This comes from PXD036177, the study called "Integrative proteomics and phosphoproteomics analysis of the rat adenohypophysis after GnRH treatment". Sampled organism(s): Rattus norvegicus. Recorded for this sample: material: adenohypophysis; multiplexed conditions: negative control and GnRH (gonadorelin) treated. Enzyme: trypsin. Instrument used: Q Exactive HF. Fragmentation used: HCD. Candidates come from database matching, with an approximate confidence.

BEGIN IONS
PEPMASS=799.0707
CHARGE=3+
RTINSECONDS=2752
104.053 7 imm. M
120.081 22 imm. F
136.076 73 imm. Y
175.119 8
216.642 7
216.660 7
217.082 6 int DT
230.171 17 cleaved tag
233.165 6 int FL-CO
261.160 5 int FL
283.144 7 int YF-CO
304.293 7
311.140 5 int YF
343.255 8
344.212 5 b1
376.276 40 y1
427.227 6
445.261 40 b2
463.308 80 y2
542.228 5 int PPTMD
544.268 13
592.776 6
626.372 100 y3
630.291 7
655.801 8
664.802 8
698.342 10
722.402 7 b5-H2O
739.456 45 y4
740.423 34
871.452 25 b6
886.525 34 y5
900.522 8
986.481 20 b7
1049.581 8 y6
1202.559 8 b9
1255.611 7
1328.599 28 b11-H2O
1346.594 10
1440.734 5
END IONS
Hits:
1) (tmt)-NTPPTMDTDGSYFLYSK(tmt) [high, 99%]
Modifications: a TMT 6/10/11-plex tag on the N-terminus and a TMT 6/10/11-plex tag on K17
Molecular formula: C102[13C]8H165N21[15N]2O34S
Calculated monoisotopic mass: 2394.1819 Da
Intensity explained: 79%
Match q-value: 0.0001
Order taken from the database: P3-M6, T8-D9, G10-S11